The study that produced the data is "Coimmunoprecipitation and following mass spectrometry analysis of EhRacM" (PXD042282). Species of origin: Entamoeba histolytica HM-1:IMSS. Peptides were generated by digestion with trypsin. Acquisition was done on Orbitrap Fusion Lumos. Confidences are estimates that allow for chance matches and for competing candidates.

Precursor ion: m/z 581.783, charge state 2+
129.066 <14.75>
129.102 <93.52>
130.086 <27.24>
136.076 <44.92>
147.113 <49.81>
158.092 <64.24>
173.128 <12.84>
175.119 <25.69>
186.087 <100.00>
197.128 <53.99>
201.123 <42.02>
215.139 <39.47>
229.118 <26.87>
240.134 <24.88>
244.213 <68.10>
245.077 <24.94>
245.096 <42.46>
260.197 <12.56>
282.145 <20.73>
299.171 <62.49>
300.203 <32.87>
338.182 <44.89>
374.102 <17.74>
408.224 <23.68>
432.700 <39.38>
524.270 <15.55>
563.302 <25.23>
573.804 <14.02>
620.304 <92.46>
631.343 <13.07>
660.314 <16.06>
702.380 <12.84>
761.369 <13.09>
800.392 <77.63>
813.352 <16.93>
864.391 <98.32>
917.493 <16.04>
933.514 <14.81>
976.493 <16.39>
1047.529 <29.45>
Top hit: NAIPM[Oxidation]PDFGGK
Reliability: very high
Molecular formula: C51H79N13O16S | Intensity explained: 51% | From protein: Phosphoglucomutase (PGM, O15820) | Protein's organism: Entamoeba histolytica | Neutral mass: 1161.551 Da | Order not shown by the fragments: N1-A2, P4-M5, P6-D7, F8-G10
Fragment matches:
m/z 147.113: y1
m/z 408.224: y4
m/z 620.304: y6
m/z 864.391: y8
m/z 432.700: y8++
m/z 186.087: b2
m/z 299.171: b3
m/z 129.102: y1-H2O
m/z 130.086: y1-NH3
m/z 800.392: y8-CH4SO
m/z 282.145: b3-NH3
m/z 158.092: a2